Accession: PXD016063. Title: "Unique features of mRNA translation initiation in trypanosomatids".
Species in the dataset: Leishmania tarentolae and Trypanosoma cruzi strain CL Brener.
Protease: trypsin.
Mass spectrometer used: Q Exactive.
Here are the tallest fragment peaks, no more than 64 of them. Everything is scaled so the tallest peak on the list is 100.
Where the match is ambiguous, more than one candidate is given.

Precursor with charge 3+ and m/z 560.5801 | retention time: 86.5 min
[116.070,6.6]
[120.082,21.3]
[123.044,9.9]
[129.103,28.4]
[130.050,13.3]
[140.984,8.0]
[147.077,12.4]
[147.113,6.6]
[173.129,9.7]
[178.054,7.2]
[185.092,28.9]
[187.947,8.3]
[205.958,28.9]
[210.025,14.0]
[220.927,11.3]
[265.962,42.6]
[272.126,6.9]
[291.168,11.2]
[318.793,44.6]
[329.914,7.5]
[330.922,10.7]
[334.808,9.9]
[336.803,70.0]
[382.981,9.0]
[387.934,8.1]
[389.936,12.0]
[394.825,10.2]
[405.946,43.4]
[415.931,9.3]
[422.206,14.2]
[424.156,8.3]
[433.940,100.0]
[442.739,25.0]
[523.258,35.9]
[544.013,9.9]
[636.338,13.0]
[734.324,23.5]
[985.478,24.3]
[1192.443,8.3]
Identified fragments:
y1 +K 147.11
y3 +GS 291.17
y4 +M 422.21
y5 +T 523.26
y6 +L 636.34
y9 +SDF 985.48
y13^2+ 734.32
y1-H2O 129.10
a2 185.09
imm(F) 120.08
Top candidate: DPTDEHSDFLTMGSK
Confidence: confident
Next best: none in contention
Elemental formula: C70H106N18O28S; Precursor error: +2.4 ppm; Intensity explained: 27%; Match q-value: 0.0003; From protein: Small ribosomal subunit protein uS5 (Tc00.1047053503833.40, Q4DIZ9); Residues the ladder does not order: D1-P2, T3-H6, S7-F9, G13-S14